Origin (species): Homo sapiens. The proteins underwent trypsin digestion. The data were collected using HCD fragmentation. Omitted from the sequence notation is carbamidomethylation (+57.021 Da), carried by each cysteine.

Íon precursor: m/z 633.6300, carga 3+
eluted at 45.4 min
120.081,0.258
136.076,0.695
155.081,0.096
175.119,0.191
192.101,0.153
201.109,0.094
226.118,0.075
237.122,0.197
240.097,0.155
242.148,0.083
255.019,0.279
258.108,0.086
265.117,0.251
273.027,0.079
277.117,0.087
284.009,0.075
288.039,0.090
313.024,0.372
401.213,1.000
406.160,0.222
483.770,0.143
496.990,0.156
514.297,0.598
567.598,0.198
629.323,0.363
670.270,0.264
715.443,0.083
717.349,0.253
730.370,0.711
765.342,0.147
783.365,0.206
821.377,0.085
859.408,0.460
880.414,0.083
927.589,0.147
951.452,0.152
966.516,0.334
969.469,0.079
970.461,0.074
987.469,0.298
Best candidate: YTFEEIQQETDIPER as its M+1 isotope
Certainty: very likely, 90%
Other candidates: n/a
Modifications: none
Molecular formula: C83H124N20O31
Calculated mass: 1896.8741 Da
Bond coverage: 9 of 14
From protein: Cullin-3 (CUL3, Q13618)
Residues whose order the peaks leave open: Y1-T2, F3-E5, I6-Q7, P13-E14
Peak assignments:
* 175.119 = y1
* 401.213 = y3
* 201.109 = y3^2
* 514.297 = y4
* 629.323 = y5
* 730.370 = y6
* 859.408 = y7
* 987.469 = y8
* 265.117 = b2
* 670.270 = b5
* 969.469 = y8-18
* 765.342 = b6-18
* 237.122 = a2
* 240.097 = internal QE-18
* 242.148 = internal IQ
* 258.108 = internal QE
* 277.117 = internal FE
* 406.160 = internal FEE
* 120.081 = imm(F)
* 136.076 = imm(Y)